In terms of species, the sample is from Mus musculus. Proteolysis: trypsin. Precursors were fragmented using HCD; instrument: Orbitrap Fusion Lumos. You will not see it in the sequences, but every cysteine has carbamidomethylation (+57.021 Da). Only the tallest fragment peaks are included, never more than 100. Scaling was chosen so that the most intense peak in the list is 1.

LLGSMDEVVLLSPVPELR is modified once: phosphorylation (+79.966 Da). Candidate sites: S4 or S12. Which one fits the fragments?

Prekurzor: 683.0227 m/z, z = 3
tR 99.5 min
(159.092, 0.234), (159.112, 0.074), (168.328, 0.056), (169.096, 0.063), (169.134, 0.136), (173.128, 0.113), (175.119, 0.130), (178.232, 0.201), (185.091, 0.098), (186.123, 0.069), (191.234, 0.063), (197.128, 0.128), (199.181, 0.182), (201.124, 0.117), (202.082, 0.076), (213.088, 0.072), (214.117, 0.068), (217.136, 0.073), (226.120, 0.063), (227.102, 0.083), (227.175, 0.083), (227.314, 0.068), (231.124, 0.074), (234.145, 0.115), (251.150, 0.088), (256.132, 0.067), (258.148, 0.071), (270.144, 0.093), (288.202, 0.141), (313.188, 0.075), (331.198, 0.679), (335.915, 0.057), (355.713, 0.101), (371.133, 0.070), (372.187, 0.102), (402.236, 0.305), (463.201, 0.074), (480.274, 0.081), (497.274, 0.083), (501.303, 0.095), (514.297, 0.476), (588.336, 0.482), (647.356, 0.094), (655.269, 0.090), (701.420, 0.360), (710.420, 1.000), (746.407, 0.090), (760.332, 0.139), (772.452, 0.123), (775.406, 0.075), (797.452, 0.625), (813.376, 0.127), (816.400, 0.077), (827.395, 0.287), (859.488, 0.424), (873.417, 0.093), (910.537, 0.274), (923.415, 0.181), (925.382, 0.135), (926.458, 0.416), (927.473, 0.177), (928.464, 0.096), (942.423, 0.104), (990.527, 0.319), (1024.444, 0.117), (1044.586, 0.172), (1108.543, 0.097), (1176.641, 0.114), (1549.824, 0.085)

Answer: S4 (LLGS[Phospho]MDEVVLLSPVPELR). What is seen for y(7) at 797.452, y(8) at 910.537 and b(8) at 925.382 fits S4 and does not fit S12.

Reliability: very high
Explained peaks: 710.420 = y(6); 797.452 = y(7); 514.297 = y(4); 926.458 = b(9)-H3PO4; 827.395 = b(8)-H3PO4; 910.537 = y(8); 199.181 = a(2); 288.202 = y(2); 925.382 = b(8); 175.119 = y(1); 1024.444 = b(9); 355.713 = y(6)^2; 497.274 = y(4)-NH3; 227.175 = b(2)